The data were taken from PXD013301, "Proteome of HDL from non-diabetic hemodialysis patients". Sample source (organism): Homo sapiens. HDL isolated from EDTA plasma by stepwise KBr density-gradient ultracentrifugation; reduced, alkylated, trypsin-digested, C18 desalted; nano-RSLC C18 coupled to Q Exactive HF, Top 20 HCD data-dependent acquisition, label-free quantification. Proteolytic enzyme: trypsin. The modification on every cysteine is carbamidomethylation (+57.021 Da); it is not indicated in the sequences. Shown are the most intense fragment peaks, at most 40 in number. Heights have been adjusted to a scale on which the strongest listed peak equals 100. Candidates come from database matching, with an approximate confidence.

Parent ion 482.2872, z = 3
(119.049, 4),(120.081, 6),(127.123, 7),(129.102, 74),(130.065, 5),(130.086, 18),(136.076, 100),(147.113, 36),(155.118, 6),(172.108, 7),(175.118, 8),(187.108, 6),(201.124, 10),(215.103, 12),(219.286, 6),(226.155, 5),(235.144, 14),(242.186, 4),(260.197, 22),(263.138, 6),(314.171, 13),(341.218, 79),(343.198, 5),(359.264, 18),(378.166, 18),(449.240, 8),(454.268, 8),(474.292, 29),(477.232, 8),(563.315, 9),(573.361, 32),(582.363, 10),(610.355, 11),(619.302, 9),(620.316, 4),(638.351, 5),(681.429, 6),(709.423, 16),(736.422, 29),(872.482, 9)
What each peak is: 147.113: y1+, 260.197: y2+, 359.264: y3+, 474.292: y4+, 573.361: y5+, 736.422: y6+, 343.198: b3+, 610.355: b6+, 709.423: b7+, 872.482: b8+, 129.102: y1-H2O+, 130.086: y1-NH3+, 242.186: y2-H2O+, 582.363: a6+, 681.429: a7+, 187.108: int. VD-CO, 215.103: int. VD, 235.144: int. VY-CO, 263.138: int. VY, 314.171: int. VDV, 378.166: int. YVD, 477.232: int. VYVD, 136.076: Imm-Y
Interpretation: VKDLAT(-18.01)VYVDVLK (75%); else VKD(-18.01)LATVYVDVLK (10%); else other (15%)
Organism: Homo sapiens | Measured neutral mass: 1443.840 Da